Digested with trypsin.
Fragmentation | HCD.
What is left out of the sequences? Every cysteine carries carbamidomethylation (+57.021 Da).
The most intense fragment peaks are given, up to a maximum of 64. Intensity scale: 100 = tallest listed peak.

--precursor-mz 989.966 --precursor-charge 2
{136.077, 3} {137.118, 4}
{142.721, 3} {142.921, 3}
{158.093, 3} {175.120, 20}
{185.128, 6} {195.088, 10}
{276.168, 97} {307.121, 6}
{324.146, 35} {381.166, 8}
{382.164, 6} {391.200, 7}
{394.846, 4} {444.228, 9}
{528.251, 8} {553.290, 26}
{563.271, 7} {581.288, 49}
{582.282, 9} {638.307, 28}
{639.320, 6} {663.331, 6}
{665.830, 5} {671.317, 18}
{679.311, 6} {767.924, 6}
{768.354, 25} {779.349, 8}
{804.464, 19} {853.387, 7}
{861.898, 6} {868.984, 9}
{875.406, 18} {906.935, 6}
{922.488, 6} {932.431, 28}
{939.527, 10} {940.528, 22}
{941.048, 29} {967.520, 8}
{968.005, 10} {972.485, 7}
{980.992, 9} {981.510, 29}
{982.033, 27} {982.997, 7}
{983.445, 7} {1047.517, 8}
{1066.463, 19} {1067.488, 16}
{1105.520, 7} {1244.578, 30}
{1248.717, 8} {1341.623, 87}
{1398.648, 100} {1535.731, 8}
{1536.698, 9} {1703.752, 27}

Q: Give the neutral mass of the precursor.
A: 1977.917 Da, found by subtracting 1.00728 from the m/z and multiplying the difference by 2.

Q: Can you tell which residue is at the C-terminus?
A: R (arginine).

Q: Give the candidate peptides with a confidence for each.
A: KEWHGPPSQGPSYHDTR
P(correct): 0.99
Also possible: none close

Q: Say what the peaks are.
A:
1398.648 → y13
276.168 → y2
1341.623 → y12
581.288 → b4
324.146 → int WH
1244.578 → y11
932.431 → y8
638.307 → b5
1703.752 → b15
553.290 → a4
768.354 → y14++
175.120 → y1
671.317 → y12++
875.406 → y7
195.088 → int HG
444.228 → b3
381.166 → int WHG
1535.731 → y14
1047.517 → b9
528.251 → y4
563.271 → b4-H2O
391.200 → y3
136.077 → Y immonium
158.093 → y1-NH3

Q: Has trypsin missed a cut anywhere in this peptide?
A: Missed cleavages: 1; C-terminal to K1.

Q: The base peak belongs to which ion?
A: The peak at m/z 1398.648 comes from y13, that is, the last 13 residues (GPPSQGPSYHDTR), charge 1+.

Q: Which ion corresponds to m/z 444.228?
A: Assignment for m/z 444.228: b3, i.e. the first 3 residues (KEW), charge 1+.